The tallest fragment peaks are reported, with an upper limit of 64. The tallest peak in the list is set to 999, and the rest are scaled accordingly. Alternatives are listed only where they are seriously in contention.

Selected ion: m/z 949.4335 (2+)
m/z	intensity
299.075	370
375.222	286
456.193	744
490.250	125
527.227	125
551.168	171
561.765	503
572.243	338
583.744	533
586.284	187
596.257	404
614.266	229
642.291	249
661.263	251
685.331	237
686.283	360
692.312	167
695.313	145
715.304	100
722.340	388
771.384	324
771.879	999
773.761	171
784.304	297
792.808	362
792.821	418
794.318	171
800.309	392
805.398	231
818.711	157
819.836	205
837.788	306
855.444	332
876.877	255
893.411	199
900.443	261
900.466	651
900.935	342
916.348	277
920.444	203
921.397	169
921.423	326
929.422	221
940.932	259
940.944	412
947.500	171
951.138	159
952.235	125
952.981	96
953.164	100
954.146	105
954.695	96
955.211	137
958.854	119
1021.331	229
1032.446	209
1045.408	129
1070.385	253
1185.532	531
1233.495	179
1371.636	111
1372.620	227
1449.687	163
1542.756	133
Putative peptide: IY(+79.97)VASVHQDLSDDDIK
Estimated confidence: firm, 99%
Not ruled out: none close
Error: +1.0 ppm; Share of listed intensity explained: 24%; Backbone bonds with an ion: 10 of 15; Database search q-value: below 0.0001; Source protein: Poly(U)-binding-splicing factor PUF60 (PUF60, Q9UHX1); Position in protein: 228-243; Species: Homo sapiens
What each peak is:
299.075	370	unknown
375.222	286	y3+
456.193	744	b3+
490.250	125	y4+
527.227	125	b4+
551.168	171	unknown
561.765	503	unknown
572.243	338	unknown
583.744	533	unknown
586.284	187	unknown
596.257	404	b5-H2O+
614.266	229	b5+
642.291	249	unknown
661.263	251	unknown
685.331	237	unknown
686.283	360	unknown
692.312	167	y6+
695.313	145	b6-H2O+
715.304	100	unknown
722.340	388	unknown
771.384	324	y14++
771.879	999	unknown
773.761	171	unknown
784.304	297	unknown
792.808	362	unknown
792.821	418	unknown
794.318	171	unknown
800.309	392	unknown
805.398	231	y7+
818.711	157	unknown
819.836	205	b14++
837.788	306	unknown
855.444	332	unknown
876.877	255	unknown
893.411	199	unknown
900.443	261	prec-H3PO4++
900.466	651	unknown
900.935	342	unknown
916.348	277	unknown
920.444	203	unknown
921.397	169	unknown
921.423	326	unknown
929.422	221	unknown
940.932	259	prec-NH3++
940.944	412	unknown
947.500	171	unknown
951.138	159	unknown
952.235	125	unknown
952.981	96	unknown
953.164	100	unknown
954.146	105	unknown
954.695	96	unknown
955.211	137	unknown
958.854	119	unknown
1021.331	229	unknown
1032.446	209	unknown
1045.408	129	unknown
1070.385	253	unknown
1185.532	531	y10+
1233.495	179	unknown
1371.636	111	y12+
1372.620	227	unknown
1449.687	163	unknown
1542.756	133	unknown

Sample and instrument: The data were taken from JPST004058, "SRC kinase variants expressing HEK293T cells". Species sampled: Homo sapiens. The sample: strain: HEK293T; material: cell lysate; extract: TiO2 phosphopeptide enrichment. Protease for the digest: trypsin.